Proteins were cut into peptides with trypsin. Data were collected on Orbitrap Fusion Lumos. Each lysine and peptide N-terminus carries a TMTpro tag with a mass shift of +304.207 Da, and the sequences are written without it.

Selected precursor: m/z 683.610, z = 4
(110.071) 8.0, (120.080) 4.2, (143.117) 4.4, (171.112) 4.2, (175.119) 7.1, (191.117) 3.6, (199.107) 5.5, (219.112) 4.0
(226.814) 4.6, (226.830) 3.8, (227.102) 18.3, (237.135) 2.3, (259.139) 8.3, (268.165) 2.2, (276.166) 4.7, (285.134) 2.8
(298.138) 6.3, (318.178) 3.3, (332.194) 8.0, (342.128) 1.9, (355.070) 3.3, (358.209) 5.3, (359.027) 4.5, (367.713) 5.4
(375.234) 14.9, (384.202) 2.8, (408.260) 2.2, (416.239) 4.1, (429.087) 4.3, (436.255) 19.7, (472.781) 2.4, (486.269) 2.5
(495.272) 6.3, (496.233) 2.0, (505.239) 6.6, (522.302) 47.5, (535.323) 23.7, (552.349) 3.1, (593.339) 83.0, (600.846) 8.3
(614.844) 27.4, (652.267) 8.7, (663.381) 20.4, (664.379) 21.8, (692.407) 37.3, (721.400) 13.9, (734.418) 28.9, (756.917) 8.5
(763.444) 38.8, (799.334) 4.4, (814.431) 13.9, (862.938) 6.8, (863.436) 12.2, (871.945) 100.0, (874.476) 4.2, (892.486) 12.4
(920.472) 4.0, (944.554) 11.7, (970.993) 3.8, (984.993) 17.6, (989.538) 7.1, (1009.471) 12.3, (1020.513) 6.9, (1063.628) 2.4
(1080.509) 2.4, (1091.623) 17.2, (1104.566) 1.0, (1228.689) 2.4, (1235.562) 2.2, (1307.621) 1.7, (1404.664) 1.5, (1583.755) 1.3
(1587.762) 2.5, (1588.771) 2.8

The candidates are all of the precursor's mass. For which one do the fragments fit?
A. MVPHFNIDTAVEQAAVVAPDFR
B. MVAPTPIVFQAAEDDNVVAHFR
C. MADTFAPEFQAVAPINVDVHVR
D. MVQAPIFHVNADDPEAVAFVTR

Final answer: D, MVQAPIFHVNADDPEAVAFVTR. The counts of b and y ions that match are 6 for A, 3 for B, 2 for C and 28 for D.

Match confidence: 99%
Assignments: y1 = 175.119 | y2 = 276.166 | y3 = 375.234 | y4 = 522.302 | y5 = 593.339 | y6 = 692.407 | y7 = 763.444 | y8 = 892.486 | y9 = 989.538 | y9^2 = 495.272 | y10 = 1104.566 | y13 = 1404.664 | b1 = 436.255 | b2 = 535.323 | b3 = 663.381 | b4 = 734.418 | b6 = 944.554 | b7 = 1091.623 | b8 = 1228.689 | b8^2 = 614.844 | b9^2 = 664.379 | b10^2 = 721.400 | b11^2 = 756.917 | b12^2 = 814.431 | b13^2 = 871.945 | b14^2 = 920.472 | b15^2 = 984.993 | b16^2 = 1020.513 | y2-NH3 = 259.139 | y3-NH3 = 358.209 | y8-H2O = 874.476 | y9-H2O^2 = 486.269 | b13-H2O^2 = 862.938 | b13-NH3^2 = 863.436 | a1 = 408.260 | a7 = 1063.628 | internal AV-CO = 143.117 | internal AV = 171.112 | internal AF-CO = 191.117 | internal PE-CO = 199.107 | internal AF = 219.112 | internal PE = 227.102 | internal HV = 237.135 | internal FH = 285.134 | internal PEA = 298.138 | internal VAF = 318.178 | internal DPE = 342.128 | internal FHV = 384.202 | imm H = 110.071 | imm F = 120.080